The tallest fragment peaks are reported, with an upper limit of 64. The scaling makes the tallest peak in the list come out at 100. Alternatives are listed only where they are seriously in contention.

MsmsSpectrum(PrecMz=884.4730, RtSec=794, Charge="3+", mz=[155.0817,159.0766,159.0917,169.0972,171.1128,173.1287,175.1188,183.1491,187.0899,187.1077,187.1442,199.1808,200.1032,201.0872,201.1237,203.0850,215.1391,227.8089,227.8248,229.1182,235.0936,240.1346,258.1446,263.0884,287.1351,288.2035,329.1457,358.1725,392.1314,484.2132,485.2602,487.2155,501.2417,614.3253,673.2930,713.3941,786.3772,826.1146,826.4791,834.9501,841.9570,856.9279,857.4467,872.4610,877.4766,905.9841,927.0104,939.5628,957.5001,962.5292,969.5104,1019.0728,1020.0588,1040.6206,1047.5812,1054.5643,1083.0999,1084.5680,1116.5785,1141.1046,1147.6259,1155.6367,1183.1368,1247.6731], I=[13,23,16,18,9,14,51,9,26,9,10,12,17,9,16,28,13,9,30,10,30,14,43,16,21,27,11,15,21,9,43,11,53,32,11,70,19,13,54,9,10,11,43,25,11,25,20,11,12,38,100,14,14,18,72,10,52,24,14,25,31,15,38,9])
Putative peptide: SAQAEAGIAALREEVDTLIVIPNDR
Confidence: 99%
Lower-ranked matches: none
Molecular formula: C113H191N33O40
Calculated mass: 2650.3926 Da
Mass error: +1.7 ppm
Intensity explained: 49%
Bonds covered: 16 of 24
Precursor neutral mass: 2650.397 Da
Explained peaks: 159.08 [b2] | 171.11 [int(GI)] | 175.12 [y1] | 187.14 [int(TL-CO)] | 200.10 [int(AQ)] | 201.09 [int(AE)] | 201.12 [int(EV-CO)] | 215.14 [int(TL)] | 229.12 [int(EV)] | 287.14 [b3] | 329.15 [int(QAE)] | 358.17 [b4] | 484.21 [y4-NH3] | 487.22 [b5] | 501.24 [y4] | 614.33 [y5] | 713.39 [y6] | 826.48 [y7] | 834.95 [y14++] | 856.93 [b17++] | 927.01 [y16++] | 939.56 [y8] | 962.53 [y17++] | 1019.07 [y18++] | 1047.58 [y19++] | 1083.10 [y20++] | 1147.63 [y21++] | 1155.64 [y10] | 1183.14 [y22++]

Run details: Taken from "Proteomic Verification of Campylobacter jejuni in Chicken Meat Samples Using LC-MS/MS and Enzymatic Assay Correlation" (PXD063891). Recorded for this sample: material: bacterial colonies isolated from retail chicken meat; medium: selective agar, microaerobic, 37 °C; extract: whole-cell lysate, in-gel trypsin digest. Proteins were proteolysed with trypsin. Instrument of acquisition: Orbitrap Exploris 240.